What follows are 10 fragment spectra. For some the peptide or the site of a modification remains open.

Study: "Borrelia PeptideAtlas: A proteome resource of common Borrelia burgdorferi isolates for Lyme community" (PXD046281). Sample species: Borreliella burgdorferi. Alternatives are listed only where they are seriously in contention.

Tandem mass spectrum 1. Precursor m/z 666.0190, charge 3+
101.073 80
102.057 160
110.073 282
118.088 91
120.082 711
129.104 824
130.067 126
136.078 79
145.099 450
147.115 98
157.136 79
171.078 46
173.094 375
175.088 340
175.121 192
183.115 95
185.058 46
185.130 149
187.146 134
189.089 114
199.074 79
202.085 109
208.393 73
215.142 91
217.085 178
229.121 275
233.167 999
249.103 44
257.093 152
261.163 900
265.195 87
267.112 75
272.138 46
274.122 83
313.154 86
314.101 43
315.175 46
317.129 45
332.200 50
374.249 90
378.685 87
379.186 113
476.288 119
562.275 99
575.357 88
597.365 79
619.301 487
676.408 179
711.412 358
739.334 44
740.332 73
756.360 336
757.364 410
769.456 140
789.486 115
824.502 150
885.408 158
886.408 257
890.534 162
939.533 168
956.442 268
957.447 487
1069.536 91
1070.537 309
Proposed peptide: no peptide assigned

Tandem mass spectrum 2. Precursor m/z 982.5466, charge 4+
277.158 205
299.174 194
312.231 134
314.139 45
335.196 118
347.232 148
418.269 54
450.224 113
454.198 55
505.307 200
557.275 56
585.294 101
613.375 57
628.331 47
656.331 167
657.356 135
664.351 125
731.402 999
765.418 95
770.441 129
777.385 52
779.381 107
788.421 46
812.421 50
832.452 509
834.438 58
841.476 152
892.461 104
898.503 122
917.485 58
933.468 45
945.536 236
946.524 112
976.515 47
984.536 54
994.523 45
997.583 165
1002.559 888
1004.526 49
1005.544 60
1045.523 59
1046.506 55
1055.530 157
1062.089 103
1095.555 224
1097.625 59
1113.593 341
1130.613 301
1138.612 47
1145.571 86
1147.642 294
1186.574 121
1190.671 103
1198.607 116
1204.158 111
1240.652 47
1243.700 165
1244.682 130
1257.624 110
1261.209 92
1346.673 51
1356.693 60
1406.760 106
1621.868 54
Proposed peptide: no confident match

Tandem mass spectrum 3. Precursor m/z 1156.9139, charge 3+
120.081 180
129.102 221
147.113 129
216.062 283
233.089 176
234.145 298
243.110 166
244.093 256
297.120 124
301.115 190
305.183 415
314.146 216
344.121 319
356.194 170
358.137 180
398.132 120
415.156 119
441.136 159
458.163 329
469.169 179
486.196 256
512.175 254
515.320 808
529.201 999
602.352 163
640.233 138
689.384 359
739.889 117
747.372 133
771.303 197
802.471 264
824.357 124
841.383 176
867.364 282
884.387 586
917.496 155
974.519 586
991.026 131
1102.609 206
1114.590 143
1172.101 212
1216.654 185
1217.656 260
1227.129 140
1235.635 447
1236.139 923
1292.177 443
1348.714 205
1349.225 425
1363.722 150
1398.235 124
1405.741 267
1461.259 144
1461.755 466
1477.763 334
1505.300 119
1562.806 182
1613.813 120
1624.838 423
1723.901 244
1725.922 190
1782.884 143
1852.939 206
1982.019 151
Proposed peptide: unassigned

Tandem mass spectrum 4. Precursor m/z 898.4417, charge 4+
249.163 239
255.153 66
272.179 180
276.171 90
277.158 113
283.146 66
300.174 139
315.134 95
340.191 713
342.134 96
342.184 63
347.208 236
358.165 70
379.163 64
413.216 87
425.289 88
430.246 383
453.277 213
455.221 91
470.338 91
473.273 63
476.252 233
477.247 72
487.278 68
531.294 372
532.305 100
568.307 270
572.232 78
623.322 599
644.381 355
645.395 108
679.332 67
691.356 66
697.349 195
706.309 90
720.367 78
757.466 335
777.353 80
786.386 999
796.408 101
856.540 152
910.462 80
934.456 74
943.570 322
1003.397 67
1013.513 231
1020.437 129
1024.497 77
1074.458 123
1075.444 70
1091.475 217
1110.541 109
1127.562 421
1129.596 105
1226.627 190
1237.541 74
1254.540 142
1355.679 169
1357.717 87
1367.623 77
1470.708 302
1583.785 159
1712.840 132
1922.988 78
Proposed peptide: unidentified

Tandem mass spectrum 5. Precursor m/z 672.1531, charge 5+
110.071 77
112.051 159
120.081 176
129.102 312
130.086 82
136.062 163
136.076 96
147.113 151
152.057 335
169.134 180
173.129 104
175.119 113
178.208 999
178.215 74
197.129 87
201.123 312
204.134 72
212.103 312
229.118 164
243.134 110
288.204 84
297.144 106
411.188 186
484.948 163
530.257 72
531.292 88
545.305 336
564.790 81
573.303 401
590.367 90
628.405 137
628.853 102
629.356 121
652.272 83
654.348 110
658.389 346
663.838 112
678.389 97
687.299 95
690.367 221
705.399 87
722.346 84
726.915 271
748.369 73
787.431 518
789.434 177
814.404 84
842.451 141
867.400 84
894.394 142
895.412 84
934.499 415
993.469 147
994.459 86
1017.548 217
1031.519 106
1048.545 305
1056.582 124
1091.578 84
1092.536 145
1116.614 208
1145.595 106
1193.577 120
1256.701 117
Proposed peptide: not identified

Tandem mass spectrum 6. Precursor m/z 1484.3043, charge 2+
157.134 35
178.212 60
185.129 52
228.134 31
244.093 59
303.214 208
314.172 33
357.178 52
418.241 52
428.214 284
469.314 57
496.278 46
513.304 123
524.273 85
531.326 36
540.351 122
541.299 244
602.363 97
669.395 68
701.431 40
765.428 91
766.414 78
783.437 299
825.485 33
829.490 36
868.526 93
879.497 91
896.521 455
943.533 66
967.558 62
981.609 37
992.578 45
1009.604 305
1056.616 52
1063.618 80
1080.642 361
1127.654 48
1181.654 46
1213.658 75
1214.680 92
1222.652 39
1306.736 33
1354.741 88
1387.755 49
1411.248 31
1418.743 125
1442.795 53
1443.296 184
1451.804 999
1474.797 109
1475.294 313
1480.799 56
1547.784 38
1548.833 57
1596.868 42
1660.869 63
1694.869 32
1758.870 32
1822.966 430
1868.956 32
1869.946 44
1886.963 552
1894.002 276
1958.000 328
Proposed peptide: AIENIKNIIAPELEGM[Oxidation]SALNQVAIDRK as its M+1 isotope
ID confidence: 0.99
Modifications: oxidation on M16; Bonds covered: 22 of 26
Ions assigned:
157.134	a2
185.129	b2
228.134	int(NI)
244.093	int(EN)
303.214	y2
314.172	b3
357.178	int(IEN)
418.241	y3
428.214	b4
469.314	int(IKNI)
513.304	a5
524.273	b5-NH3
531.326	y4
541.299	b5
602.363	y5
669.395	b6
701.431	y6
765.428	b7-H2O
766.414	b7-NH3
783.437	b7
829.490	y7
868.526	a8
879.497	b8-NH3
896.521	b8
943.533	y8
981.609	a9
992.578	b9-NH3
1009.604	b9
1056.616	y9
1063.618	b10-NH3
1080.642	b10
1127.654	y10
1181.654	y22-CH4SO(2+)
1213.658	y22(2+)
1214.680	y11
1306.736	b12
1354.741	y13-CH4SO
1418.743	y13
1451.804	prec-CH4SO(2+)
1474.797	prec-H2O(2+)
1475.294	prec-NH3(2+)
1547.784	y14
1596.868	y15-CH4SO
1660.869	y15
1822.966	y17-CH4SO
1868.956	y17-H2O
1869.946	y17-NH3
1886.963	y17
1894.002	y18-CH4SO
1958.000	y18

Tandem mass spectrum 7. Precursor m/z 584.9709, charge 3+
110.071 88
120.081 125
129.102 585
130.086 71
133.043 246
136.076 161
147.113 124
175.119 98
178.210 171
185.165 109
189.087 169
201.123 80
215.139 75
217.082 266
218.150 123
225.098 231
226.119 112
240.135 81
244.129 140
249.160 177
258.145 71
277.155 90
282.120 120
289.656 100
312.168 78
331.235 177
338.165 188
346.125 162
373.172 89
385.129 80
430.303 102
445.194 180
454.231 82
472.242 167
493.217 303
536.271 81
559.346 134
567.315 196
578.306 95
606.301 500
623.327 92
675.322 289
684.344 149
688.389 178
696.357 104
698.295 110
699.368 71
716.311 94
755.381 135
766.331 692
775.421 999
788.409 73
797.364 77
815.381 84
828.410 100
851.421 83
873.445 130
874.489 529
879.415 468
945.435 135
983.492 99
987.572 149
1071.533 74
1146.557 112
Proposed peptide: [Acetyl]-THPN[Deamidated]IC[Carbamidomethyl]IVSEEVLAK
ID confidence: 0.90
Modifications: acetylation on the N-terminus, deamidation on N4 and carbamidomethylation on C6; Precursor error: +8.3 ppm; Bonds covered: 9 of 14
Ions assigned:
110.071	immonium H
129.102	y1-H2O
130.086	y1-NH3
133.043	immonium C(cam)
147.113	y1
189.087	int(SE-CO)
201.123	y2-NH3
217.082	int(SE)
218.150	y2
331.235	y3
346.125	int(SEE)
430.303	y4
445.194	int(VSEE)
559.346	y5
688.389	y6
775.421	y7
874.489	y8
987.572	y9

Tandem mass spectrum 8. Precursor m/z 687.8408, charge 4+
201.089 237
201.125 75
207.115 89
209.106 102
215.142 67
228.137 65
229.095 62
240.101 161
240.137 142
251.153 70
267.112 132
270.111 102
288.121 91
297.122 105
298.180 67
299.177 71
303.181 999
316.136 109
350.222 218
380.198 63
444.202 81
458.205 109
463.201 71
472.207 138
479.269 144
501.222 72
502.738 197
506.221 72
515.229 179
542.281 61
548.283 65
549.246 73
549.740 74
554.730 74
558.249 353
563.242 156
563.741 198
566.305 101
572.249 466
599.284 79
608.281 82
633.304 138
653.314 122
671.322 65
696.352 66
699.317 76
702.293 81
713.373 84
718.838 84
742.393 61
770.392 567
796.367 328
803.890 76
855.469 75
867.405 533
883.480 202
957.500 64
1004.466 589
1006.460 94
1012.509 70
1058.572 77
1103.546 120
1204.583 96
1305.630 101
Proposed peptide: no confident match

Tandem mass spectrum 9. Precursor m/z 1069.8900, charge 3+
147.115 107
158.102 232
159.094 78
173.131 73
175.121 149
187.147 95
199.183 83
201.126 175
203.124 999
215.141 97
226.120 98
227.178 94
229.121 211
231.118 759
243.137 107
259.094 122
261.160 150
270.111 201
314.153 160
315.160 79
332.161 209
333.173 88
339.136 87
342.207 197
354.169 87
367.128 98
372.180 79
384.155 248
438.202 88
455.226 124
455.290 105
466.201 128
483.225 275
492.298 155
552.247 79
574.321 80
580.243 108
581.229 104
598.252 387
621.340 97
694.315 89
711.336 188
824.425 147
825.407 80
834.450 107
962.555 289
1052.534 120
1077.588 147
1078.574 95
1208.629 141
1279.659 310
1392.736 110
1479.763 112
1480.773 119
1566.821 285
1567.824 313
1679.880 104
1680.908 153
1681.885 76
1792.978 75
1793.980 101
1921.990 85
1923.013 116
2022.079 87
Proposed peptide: no confident match

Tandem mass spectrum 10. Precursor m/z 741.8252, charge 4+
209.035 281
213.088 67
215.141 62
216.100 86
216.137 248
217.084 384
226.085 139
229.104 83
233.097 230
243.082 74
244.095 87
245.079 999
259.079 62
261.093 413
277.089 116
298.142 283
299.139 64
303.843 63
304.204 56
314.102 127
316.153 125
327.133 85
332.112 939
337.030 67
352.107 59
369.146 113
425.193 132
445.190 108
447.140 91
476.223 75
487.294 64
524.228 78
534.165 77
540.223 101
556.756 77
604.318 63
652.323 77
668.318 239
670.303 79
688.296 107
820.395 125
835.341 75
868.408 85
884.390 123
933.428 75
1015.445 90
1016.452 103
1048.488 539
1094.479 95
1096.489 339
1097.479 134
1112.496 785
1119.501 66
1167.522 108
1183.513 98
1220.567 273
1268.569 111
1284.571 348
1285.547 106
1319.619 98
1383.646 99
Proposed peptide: no peptide assigned